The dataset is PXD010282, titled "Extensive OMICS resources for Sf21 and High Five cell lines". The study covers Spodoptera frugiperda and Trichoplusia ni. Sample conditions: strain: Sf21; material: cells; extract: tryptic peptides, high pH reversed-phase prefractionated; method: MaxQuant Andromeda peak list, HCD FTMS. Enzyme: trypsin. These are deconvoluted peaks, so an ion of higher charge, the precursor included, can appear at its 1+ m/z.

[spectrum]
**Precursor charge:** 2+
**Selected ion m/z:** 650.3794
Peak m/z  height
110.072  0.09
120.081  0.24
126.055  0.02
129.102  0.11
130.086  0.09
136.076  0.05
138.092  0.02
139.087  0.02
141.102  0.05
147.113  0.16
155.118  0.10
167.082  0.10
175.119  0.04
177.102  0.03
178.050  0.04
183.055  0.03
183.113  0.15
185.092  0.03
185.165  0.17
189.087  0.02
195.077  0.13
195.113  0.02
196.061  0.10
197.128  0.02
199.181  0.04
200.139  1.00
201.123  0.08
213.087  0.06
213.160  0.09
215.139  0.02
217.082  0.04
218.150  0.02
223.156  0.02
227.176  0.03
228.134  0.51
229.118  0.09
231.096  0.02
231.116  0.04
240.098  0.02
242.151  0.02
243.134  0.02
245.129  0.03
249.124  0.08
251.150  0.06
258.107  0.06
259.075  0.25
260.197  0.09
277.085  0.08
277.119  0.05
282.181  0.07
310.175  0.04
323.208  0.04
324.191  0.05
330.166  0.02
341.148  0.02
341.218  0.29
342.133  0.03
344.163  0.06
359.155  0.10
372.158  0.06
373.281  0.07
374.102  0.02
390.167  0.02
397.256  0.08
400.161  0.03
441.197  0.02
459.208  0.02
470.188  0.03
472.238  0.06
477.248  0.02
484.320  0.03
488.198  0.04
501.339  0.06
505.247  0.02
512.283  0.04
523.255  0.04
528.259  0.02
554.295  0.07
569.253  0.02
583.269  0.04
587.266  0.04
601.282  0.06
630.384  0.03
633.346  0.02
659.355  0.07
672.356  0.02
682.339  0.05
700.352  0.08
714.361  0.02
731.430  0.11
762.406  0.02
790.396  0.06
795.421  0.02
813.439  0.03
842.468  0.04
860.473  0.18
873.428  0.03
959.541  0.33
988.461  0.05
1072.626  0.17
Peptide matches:
1. NLIVETEQLLK [99%]
Calculated mass: 1298.7446 Da
Explained intensity: 56%
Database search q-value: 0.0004
Protein match: Uncharacterized protein LOC118280712 isoform X2 (LOC118280712, A0A9R0DXS0)
Location: 4741-4751
Order not shown by the fragments: N1-L2
Identified fragments:
129.102 y1-H2O
130.086 y1-NH3
147.113 y1
185.165 int IV-CO
199.181 int LI-CO
200.139 a2
201.123 int VE-CO
213.087 int ET-H2O
213.160 int IV
227.176 int LI
228.134 b2
229.118 int VE
231.096 int ET
240.098 int EQ-H2O
242.151 int QL
258.107 int EQ
260.197 y2
323.208 b3-H2O
324.191 b3-NH3
330.166 int VET
341.148 int TEQ-H2O
341.218 b3
359.155 int TEQ
373.281 y3
459.208 int VETE
472.238 int TEQL
488.198 int ETEQ
501.339 y4
630.384 y5
731.430 y6
842.468 y7-H2O
860.473 y7
959.541 y8
1072.626 y9